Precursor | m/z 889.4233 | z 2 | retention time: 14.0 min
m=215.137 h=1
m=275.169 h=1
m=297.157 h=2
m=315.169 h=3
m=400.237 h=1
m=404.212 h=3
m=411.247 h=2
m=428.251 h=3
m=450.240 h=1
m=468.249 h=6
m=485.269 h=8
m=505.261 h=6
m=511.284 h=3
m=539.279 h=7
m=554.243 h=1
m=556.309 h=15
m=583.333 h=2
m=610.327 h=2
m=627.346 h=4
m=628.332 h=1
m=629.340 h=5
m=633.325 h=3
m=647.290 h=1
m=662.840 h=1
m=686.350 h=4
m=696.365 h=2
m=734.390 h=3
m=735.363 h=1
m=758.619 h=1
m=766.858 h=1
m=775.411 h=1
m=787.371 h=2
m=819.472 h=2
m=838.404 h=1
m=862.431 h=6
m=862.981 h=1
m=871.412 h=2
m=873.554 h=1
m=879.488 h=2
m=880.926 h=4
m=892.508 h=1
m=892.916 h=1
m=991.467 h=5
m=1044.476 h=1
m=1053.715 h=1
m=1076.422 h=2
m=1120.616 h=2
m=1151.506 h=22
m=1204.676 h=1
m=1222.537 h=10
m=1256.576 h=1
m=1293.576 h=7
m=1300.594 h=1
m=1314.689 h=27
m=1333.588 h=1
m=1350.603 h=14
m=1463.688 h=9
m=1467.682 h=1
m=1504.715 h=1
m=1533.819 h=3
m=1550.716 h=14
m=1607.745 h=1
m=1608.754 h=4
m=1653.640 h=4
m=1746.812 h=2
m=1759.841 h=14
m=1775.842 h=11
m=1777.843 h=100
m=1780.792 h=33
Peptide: (cam)-LGSLGAAC(cam)EQTQTEGAK, probability 80%
Neutral mass: 1776.832 Da
Peak labels:
m/z 275.169: y3
m/z 297.157: b3-H2O
m/z 315.169: b3
m/z 404.212: y4
m/z 428.251: b4
m/z 485.269: b5
m/z 505.261: y5
m/z 556.309: b6
m/z 627.346: b7
m/z 633.325: y6
m/z 647.290: y12++
m/z 766.858: y15-H2O++
m/z 787.371: b8
m/z 862.431: y8
m/z 880.926: precursor-NH3++
m/z 991.467: y9
m/z 1044.476: b10
m/z 1151.506: y10
m/z 1222.537: y11
m/z 1256.576: b12-NH3
m/z 1293.576: y12
m/z 1333.588: y13-NH3
m/z 1350.603: y13
m/z 1463.688: y14
m/z 1550.716: y15
m/z 1607.745: y16
m/z 1777.843: precursor

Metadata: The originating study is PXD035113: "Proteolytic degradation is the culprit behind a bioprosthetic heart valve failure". Organism of origin: Homo sapiens. Protein digestion was performed with trypsin. Run on maXis.